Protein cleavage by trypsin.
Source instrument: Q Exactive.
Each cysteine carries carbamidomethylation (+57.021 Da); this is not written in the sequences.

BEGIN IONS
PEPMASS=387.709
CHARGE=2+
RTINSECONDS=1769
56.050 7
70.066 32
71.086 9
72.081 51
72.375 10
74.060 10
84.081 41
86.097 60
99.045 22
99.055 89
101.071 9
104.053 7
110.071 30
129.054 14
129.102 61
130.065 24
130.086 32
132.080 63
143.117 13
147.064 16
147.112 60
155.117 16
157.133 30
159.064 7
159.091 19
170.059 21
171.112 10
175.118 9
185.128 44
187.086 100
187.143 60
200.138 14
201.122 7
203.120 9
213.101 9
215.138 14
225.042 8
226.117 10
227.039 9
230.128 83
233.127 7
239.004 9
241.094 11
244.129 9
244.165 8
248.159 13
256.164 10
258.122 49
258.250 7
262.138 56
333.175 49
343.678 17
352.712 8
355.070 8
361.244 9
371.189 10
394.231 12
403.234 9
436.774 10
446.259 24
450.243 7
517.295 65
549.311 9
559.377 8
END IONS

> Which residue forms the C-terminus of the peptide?
Residue: lysine (K).

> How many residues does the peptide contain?
The peptide is 7 residues long.

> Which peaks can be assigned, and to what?
147.112: y1 +K; 262.138: y2 +D; 333.175: y3 +A; 446.259: y4 +L; 517.295: y5 +A; 258.122: b2 +AW; 129.102: y1-H2O; 130.086: y1-NH3; 244.129: y2-H2O; 343.678: y6-NH3(2+); 230.128: a2; 256.164: internal ALA; 371.189: internal ALAD; 84.081: imm K-NH3; 86.097: imm L/I; 159.091: imm W

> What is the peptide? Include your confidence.
AWALADK
Reliability: very strong

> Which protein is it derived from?
Serine-glyoxylate transaminase (sgaA, A0A0K2GGS4), residues 208 to 214.